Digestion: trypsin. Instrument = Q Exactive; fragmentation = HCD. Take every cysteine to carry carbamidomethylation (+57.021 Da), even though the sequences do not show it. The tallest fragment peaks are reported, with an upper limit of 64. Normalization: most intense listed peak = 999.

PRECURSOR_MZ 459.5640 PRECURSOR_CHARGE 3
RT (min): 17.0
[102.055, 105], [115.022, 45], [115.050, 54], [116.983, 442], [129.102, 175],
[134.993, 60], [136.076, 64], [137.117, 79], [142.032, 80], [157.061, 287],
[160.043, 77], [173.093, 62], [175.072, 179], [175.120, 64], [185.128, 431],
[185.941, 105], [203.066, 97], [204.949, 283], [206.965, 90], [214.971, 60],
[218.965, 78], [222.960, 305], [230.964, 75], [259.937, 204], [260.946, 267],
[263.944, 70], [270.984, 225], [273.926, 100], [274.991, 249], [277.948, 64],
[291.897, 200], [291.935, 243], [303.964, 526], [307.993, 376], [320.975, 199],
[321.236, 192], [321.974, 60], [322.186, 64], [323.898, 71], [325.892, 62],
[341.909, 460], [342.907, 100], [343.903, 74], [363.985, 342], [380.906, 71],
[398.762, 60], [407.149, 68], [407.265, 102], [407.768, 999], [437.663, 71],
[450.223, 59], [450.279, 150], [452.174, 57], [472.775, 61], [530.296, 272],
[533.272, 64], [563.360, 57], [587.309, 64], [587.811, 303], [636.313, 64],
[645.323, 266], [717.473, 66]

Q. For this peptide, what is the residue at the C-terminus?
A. R (arginine).

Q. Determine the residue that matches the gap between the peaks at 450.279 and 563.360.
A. The distance between the peaks is 113.081, which fits the residue mass of leucine or isoleucine (L/I), 113.084.

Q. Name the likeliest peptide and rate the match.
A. SDDNR(+10)ESLEK(+8)R(+10)
Confidence in the match: 0.99

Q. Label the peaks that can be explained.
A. 185.128 = y1 | 321.236 = y2 | 450.279 = y3 | 563.360 = y4 | 530.296 = y8++ | 587.811 = y9++ | 645.323 = y10++ | 203.066 = b2 | 636.313 = y10-H2O++ | 175.072 = a2 | 102.055 = imm(E)

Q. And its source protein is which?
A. UMP-CMP kinase (CMPK1, P30085, Homo sapiens), residues 141 to 151.

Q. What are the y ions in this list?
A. y1, y2, y3, y4, y8, y9 and y10.

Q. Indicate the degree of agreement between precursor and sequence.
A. By calculation the m/z is 459.5635, which means an error of +1.1 ppm.

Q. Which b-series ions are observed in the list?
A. b2.